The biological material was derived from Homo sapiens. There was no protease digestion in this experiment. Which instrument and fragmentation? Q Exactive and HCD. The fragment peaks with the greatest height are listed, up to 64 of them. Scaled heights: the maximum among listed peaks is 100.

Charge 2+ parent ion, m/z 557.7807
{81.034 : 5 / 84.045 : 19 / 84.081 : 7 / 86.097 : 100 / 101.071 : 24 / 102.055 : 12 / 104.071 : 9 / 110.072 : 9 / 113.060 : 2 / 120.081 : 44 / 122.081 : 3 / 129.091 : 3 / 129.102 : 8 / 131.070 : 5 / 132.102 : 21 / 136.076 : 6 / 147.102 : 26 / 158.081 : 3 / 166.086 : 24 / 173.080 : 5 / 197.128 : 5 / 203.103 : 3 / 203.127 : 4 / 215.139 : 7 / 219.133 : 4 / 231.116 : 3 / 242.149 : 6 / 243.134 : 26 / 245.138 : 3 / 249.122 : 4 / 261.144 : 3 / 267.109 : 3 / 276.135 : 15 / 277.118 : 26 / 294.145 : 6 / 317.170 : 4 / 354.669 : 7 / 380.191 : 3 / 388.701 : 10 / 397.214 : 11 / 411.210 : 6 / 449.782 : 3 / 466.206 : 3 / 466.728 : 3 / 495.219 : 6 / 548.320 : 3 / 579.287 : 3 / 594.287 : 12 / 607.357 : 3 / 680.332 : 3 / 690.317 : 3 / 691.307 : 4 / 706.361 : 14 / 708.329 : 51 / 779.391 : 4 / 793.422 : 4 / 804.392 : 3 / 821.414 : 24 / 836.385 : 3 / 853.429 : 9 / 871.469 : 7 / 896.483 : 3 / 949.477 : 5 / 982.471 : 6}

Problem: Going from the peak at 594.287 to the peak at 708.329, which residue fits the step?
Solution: The step is 114.042; asparagine (N) has residue mass 114.043 and matches it.

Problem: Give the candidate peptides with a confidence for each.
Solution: LEHDVNIQF (prob. 99%)

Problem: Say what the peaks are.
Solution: 166.086 = y1, 294.145 = y2, 243.134 = b2, 380.191 = b3, 495.219 = b4, 594.287 = b5, 708.329 = b6, 354.669 = b6^2+, 821.414 = b7, 411.210 = b7^2+, 949.477 = b8, 276.135 = y2-H2O, 277.118 = y2-NH3, 690.317 = b6-H2O, 691.307 = b6-NH3, 804.392 = b7-NH3, 466.728 = b8-NH3^2+, 215.139 = a2, 680.332 = a6, 793.422 = a7, 242.149 = internal-IQ, 267.109 = internal-EH, 466.206 = internal-HDVN, 84.045 = immonium E-H2O, 86.097 = immonium L/I, 101.071 = immonium Q, 102.055 = immonium E, 110.072 = immonium H, 120.081 = immonium F